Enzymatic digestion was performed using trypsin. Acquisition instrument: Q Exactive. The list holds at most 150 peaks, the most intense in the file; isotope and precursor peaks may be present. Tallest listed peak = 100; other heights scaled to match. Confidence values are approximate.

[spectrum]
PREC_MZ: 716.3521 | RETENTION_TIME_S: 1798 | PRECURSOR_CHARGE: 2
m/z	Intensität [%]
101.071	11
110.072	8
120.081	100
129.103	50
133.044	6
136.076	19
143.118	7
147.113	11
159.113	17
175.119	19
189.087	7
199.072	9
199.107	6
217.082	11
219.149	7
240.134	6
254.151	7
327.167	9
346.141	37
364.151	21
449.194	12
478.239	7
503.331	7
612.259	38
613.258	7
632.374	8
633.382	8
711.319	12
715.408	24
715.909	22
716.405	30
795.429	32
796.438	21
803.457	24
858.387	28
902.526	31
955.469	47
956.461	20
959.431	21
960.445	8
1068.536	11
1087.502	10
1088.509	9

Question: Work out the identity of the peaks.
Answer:
| m/z | ion |
|---|---|
| 147.113 | y1 +K |
| 503.331 | y4 +VTR |
| 632.374 | y5 +E |
| 795.429 | y6 +Y |
| 955.469 | y7 +C[Carbamidomethyl] |
| 478.239 | y7(2+) |
| 217.082 | b2 +DT |
| 364.151 | b3 +F |
| 129.103 | y1-18 |
| 199.072 | b2-18 |
| 346.141 | b3-18 |
| 189.087 | a2 |
| 120.081 | imm F |
| 133.044 | imm C(cam) |
| 136.076 | imm Y |
| 796.438 | y6+i |

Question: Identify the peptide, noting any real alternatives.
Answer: DTFLC[Carbamidomethyl]YEVTRK
Probability: 0.99